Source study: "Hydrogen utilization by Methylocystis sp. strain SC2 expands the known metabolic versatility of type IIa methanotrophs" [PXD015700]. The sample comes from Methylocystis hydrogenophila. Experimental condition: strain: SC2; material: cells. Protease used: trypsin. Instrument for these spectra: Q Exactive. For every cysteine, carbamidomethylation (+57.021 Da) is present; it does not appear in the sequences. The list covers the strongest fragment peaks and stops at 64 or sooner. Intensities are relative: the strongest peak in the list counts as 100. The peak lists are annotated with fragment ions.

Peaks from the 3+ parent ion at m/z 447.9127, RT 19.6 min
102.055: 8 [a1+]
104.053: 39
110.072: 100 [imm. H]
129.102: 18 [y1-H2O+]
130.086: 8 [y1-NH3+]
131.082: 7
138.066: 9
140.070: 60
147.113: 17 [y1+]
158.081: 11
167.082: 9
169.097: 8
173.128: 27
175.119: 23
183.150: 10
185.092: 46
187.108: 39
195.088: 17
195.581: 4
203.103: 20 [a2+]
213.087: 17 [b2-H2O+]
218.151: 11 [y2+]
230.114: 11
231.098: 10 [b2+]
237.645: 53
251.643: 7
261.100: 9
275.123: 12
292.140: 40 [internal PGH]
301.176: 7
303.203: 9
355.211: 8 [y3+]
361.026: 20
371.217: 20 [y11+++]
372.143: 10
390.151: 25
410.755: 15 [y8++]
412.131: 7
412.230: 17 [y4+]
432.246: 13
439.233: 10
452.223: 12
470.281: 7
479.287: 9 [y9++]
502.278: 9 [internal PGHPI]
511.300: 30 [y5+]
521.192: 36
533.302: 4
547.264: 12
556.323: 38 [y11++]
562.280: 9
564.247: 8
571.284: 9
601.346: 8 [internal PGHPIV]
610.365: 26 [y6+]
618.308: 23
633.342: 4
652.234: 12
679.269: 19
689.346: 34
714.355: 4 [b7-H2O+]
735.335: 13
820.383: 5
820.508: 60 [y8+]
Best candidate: ETPGHPIVVGHAK
Match confidence: 0.99
Elemental formula: C60H96N18O17 | Matched intensity: 41% | Cleavages seen: 9 of 12 | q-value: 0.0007